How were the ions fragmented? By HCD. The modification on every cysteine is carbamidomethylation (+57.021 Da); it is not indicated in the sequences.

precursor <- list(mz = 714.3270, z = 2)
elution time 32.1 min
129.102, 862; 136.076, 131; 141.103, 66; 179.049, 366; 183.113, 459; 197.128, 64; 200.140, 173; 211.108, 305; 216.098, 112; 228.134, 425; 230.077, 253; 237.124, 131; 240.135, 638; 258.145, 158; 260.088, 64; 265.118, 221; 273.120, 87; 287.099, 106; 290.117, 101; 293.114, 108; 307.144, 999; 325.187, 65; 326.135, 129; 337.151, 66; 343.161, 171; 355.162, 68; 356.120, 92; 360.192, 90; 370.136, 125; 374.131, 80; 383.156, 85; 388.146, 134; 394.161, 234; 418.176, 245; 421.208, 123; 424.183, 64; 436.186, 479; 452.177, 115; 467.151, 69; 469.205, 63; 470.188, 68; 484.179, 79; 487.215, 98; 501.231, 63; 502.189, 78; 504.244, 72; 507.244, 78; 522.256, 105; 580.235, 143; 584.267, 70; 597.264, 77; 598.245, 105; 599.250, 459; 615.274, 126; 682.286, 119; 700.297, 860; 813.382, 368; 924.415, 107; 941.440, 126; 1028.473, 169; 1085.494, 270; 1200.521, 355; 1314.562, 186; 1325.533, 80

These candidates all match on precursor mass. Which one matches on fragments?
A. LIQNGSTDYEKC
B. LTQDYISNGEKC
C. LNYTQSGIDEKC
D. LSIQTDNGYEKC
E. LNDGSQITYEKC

Selected: E, LNDGSQITYEKC. For the b and y ions, the match counts are 5 for A, 4 for B, 6 for C, 5 for D and 15 for E.

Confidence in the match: confident, 99%
Matched peaks:
136.076,Imm-Y
179.049,y1
200.140,a2
211.108,b2-NH3
216.098,int(SQ)
228.134,b2
230.077,int(ND)
237.124,int(TY-CO)
240.135,int(EK-H2O)
258.145,int(EK)
260.088,int(DGS)
265.118,int(TY)
273.120,int(GSQ)
287.099,int(NDG)
290.117,y2-NH3
293.114,int(YE)
307.144,y2
326.135,b3-NH3
343.161,b3
374.131,int(NDGS)
383.156,b4-NH3
388.146,int(DGSQ)
394.161,int(TYE)
418.176,y3-H2O
421.208,int(YEK)
436.186,y3
469.205,b5-H2O
470.188,b5-NH3
487.215,b5
507.244,int(ITYE)
522.256,int(TYEK)
597.264,b6-H2O
598.245,b6-NH3
599.250,y4
615.274,b6
682.286,y5-H2O
700.297,y5
813.382,y6
924.415,y7-NH3
941.440,y7
1028.473,y8
1085.494,y9
1200.521,y10
1314.562,y11